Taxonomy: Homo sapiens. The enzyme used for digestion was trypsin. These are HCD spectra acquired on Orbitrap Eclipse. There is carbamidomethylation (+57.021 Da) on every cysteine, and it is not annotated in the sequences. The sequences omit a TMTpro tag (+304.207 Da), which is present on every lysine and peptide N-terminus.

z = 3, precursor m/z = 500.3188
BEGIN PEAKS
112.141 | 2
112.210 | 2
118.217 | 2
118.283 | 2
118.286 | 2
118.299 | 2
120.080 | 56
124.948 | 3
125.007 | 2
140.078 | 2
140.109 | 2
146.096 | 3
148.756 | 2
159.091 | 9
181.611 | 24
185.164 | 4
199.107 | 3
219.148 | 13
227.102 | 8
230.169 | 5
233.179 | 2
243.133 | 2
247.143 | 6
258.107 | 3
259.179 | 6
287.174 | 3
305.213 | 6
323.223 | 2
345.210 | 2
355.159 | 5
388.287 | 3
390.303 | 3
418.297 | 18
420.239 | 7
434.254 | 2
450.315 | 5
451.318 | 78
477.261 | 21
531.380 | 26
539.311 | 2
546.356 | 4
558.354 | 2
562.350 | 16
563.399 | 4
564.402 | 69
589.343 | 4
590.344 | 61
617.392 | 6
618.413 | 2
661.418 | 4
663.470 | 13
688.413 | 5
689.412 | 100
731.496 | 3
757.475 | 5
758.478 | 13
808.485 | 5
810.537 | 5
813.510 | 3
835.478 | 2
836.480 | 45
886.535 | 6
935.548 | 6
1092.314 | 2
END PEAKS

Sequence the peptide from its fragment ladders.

The neutral mass is 1497.935 Da for the 3+ precursor at m/z 500.3188.

y series from the C-terminal end, starting value H2O + H+ (19.018):
y1 451.318: +432.300 = K(+304.21)
y2 564.402: +113.084 = L/I
y3 663.470: +99.068 = V
y4 810.537: +147.067 = F
From the end of the y ladder to the whole peptide (MH+): 688.40 = an open gap

The b ladder begins at 1.007 (a proton) and is read from the N-terminus:
b1 420.239: +419.232 = D with the terminal +304.21
b2 477.261: +57.022 = G
b3 590.344: +113.083 = L/I
b4 689.412: +99.068 = V
b5 836.480: +147.068 = F
b6 935.548: +99.068 = V
Going from the last b ion to the whole peptide (MH+ minus water): 545.38 = possibly K(+304.21) + L/I

Assigned peptide DGIVFVLK, theoretical mass 1497.942 Da. These steps cannot tell L from I.

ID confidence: 0.99
Peaks accounted for:
Imm-F	120.080
int. VF-28	219.148
int. VF	247.143
whole tag	305.213
b1	420.239
y1	451.318
b2	477.261
a3	562.350
y2	564.402
b3	590.344
a4	661.418
y3	663.470
b4	689.412
a5	808.485
y4	810.537
b5	836.480
b6	935.548